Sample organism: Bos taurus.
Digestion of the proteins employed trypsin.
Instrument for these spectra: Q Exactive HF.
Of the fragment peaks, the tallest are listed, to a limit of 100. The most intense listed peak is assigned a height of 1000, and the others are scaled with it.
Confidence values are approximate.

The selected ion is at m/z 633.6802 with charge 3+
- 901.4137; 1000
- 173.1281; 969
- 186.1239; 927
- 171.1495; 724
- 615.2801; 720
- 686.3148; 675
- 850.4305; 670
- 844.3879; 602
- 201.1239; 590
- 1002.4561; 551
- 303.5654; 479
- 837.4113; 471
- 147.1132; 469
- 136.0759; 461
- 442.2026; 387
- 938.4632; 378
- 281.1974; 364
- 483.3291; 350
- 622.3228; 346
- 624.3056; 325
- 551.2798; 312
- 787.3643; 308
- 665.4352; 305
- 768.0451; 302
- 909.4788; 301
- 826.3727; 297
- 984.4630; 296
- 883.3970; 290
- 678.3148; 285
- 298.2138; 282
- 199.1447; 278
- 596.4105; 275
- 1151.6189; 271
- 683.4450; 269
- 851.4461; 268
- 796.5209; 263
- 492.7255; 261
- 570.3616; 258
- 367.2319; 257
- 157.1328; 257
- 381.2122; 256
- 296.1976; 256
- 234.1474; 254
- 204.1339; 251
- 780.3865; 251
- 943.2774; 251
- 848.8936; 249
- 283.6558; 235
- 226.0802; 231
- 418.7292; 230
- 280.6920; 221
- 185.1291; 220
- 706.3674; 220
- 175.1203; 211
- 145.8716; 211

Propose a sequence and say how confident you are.
GKLAILSLTTGGTASM(+15.99)FSK (99%)

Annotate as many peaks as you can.
| m/z | ion |
|---|---|
| 147.11 | y1 |
| 234.15 | y2 |
| 381.21 | y3 |
| 615.28 | y5 |
| 686.31 | y6 |
| 787.36 | y7 |
| 844.39 | y8 |
| 901.41 | y9 |
| 1002.46 | y10 |
| 186.12 | b2 |
| 483.33 | b5 |
| 596.41 | b6 |
| 683.45 | b7 |
| 796.52 | b8 |
| 551.28 | y5-CH4SO |
| 622.32 | y6-CH4SO |
| 780.39 | y8-CH4SO |
| 826.37 | y8-H2O |
| 837.41 | y9-CH4SO |
| 883.40 | y9-H2O |
| 442.20 | y9-H2O 2+ |
| 938.46 | y10-CH4SO |
| 492.73 | y10-H2O 2+ |
| 281.20 | b3-H2O |
| 665.44 | b7-H2O |
| 157.13 | int LA-CO |
| 173.13 | int LS-CO |
| 185.13 | int LA |
| 201.12 | int LS |
| 298.21 | int LAI |

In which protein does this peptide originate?
Ribosyldihydronicotinamide dehydrogenase [quinone] (NQO2, Q3SZT2), residues 140 to 158.

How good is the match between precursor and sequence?
The theoretical value, m/z 633.6800, yields a relative error of +0.2 ppm.

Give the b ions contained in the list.
b2, b5, b6, b7 and b8.